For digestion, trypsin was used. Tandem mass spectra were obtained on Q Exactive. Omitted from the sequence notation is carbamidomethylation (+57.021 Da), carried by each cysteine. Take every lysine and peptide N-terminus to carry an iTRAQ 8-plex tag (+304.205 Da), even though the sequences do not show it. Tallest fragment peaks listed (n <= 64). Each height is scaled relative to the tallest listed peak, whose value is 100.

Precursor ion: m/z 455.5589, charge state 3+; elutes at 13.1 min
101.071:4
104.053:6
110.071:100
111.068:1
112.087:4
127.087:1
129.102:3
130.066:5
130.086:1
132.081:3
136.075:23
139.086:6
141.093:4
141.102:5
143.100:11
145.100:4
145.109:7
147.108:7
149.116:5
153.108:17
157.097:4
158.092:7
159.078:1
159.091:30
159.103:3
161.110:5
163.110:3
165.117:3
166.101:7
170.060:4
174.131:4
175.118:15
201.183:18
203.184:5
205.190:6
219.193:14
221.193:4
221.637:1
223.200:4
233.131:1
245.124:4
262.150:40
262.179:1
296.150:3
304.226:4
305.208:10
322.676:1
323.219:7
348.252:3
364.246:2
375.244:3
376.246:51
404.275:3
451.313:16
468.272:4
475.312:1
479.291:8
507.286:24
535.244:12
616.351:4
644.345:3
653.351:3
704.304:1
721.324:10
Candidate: AMHWGTDSR
Confidence: 98%
Competing matches: nothing close
PTMs: only the fixed ones; Elemental formula: C51[13C]7H89N18[15N]O17S; Theoretical neutral mass: 1363.6610 Da; Mass error: -4.5 ppm; Share of listed intensity explained: 56%; Bonds covered: 6 of 8; Precursor neutral mass: 1363.655 Da; Order taken from the database: G5-D7
Fragment matches: M immonium (104.05) | H immonium (110.07) | R-NH3 immonium (112.09) | y1-NH3 (158.09) | W immonium (159.09) | y1 (175.12) | y2-NH3 (245.12) | y2 (262.15) | b3++ (322.68) | a1 (348.25) | b1 (376.25) | a2 (479.29) | b2 (507.29) | y5 (535.24) | a3 (616.35) | b3 (644.35) | y6-NH3 (704.30) | y6 (721.32)